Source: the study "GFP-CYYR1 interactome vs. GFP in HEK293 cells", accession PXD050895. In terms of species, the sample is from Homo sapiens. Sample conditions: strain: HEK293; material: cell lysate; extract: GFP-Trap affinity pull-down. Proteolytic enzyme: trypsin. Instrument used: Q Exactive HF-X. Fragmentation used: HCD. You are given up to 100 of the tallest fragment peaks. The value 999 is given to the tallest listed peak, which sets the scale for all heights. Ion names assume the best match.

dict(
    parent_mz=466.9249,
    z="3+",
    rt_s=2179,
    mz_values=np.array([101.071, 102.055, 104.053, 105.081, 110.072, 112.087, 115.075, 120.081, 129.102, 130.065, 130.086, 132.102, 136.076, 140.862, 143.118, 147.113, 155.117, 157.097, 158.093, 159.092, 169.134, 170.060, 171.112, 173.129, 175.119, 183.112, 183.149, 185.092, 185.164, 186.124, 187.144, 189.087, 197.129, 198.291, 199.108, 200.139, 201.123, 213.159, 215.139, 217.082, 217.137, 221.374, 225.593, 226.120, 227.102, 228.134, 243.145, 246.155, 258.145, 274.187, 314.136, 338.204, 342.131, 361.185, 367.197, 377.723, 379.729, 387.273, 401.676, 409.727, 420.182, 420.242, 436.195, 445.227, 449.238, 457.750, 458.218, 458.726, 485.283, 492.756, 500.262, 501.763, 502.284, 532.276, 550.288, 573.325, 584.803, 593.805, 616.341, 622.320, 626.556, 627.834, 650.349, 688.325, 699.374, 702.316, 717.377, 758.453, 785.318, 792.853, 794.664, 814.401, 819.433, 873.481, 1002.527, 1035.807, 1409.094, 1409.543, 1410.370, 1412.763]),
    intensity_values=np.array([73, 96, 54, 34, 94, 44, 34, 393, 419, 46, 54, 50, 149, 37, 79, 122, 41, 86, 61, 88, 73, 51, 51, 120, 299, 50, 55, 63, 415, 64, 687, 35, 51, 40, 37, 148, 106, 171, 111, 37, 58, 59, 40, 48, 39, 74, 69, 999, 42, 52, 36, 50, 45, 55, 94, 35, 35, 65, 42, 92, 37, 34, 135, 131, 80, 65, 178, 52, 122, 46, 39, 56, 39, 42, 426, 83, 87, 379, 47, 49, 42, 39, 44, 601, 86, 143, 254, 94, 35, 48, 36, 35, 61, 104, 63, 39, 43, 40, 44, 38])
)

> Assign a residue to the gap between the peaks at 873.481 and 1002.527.
Measured gap 129.046 versus residue mass 129.043: a match to glutamate (E).

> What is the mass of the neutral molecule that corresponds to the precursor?
Neutral mass = 3 × (m/z − 1.00728) = 1397.753 Da.

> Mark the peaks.
Imm-E 102.055; Imm-R-NH3 112.087; y(1)-NH3 158.093; y(1) 175.119; a(2) 185.164; b(2) 213.159; y(2) 274.187; internal SPE 314.136; internal PED 342.131; y(10)+++ 367.197; y(7)++ 379.729; y(3) 387.273; b(9)++ 449.238; y(9)-H2O++ 492.756; y(9)++ 501.763; y(10)++ 550.288; y(11)-H2O++ 584.803; y(11)++ 593.805; y(12)++ 650.349; y(7) 758.453; y(8) 873.481; y(9) 1002.527

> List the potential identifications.
VLSPEDGKADIVR (confidence 99%)